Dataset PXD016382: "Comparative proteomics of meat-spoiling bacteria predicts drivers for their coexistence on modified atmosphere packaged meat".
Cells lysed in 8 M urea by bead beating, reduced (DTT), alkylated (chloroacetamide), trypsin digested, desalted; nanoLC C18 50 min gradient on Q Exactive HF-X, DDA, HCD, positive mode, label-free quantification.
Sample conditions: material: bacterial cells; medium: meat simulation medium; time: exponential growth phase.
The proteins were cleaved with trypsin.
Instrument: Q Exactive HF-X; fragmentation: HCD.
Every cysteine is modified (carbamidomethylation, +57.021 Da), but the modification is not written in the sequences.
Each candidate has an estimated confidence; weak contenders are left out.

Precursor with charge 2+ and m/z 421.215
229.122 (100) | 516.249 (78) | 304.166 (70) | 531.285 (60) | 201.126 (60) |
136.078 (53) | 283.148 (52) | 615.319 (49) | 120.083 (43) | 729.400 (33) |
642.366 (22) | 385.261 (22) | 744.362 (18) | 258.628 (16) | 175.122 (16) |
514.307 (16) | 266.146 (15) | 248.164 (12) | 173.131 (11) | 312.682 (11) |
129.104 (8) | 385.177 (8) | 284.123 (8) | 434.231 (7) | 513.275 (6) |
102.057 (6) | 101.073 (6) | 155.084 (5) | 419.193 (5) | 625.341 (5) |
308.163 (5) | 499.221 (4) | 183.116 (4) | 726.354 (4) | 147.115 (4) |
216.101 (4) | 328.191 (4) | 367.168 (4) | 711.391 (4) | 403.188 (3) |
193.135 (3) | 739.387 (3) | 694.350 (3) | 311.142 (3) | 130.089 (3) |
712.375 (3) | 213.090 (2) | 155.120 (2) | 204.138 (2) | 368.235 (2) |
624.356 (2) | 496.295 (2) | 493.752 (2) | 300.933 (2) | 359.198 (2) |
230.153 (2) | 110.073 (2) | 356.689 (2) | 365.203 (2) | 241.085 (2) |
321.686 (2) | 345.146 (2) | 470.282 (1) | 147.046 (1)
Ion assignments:
102.057  imm E
120.083  imm F
129.104  y1-H2O+
130.089  y1-NH3+
136.078  imm Y
147.115  y1+
230.153  y2-H2O+
248.164  y2+
266.146  y5++
283.148  a2+
311.142  b2+
359.198  y3-H2O+
385.177  internal PGET
434.231  y4+
513.275  y5-H2O+
531.285  y5+
694.350  y6+
Top candidate: FYPGETK, 0.98
PTMs: none
Monoisotopic mass: 840.4018 Da
Share of listed intensity explained: 31%
Backbone bonds with an ion: 5 of 6
From protein: Phosphoglycerate kinase (pgk, A0A1D2KJJ8)
Taxon: Brochothrix thermosphacta
Measured neutral mass: 840.415 Da
Residues whose order the peaks leave open: G4-E5
Likely co-fragmented peptide: LSQEPLR (2+), giving y1+ 175.122, b2+ 201.126, y3+ 385.261, y4+ 514.307, y5+ 642.366, y6+ 729.400